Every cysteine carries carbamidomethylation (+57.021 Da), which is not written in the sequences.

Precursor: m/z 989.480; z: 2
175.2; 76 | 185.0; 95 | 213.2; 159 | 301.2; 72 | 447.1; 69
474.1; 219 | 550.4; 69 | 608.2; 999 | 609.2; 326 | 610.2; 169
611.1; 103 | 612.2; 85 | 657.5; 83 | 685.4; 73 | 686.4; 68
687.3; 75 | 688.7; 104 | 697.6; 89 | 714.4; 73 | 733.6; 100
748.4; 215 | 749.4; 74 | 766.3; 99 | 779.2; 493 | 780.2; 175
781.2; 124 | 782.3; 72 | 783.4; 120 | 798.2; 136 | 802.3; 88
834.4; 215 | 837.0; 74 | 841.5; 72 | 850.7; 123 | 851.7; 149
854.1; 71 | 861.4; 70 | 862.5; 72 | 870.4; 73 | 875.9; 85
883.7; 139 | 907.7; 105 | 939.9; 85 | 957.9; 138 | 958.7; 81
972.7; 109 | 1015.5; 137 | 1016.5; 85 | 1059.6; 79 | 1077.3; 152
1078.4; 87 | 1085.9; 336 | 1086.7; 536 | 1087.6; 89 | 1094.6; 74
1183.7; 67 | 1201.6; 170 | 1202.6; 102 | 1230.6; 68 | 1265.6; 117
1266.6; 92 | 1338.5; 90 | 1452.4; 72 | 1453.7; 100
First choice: VIVSGGSIGEM[+15.9949]ALHFCER (0.90)
Molecular formula: C84H136N24O27S2 | Cleavages seen: 7 of 17 | From protein: T-complex protein 1 subunit theta (CCT8, Q94K05) | Location: 293-310 | Precursor neutral mass: 1976.945 Da
Peak identities:
y1 175.2
a2 185.0
b2 213.2
y3-NH3 447.1
a8 685.4
y12²⁺ 733.6
y5 748.4
y5 iso1 749.4
y6 861.4
y16²⁺ 883.7
y17²⁺ 939.9
b13 1230.6
y10 1265.6
y10 iso1 1266.6

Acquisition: Organism(s): Arabidopsis thaliana. Sample conditions: treatment: CLE45 peptide; material: roots; dose: 20 nM; time: 3 h treatment; extract: anti-GFP immunoprecipitate, gel lane 15-250 kDa. The enzyme used for digestion was trypsin. The data come from Orbitrap Fusion. Fragment m/z values are accurate only to about 0.5.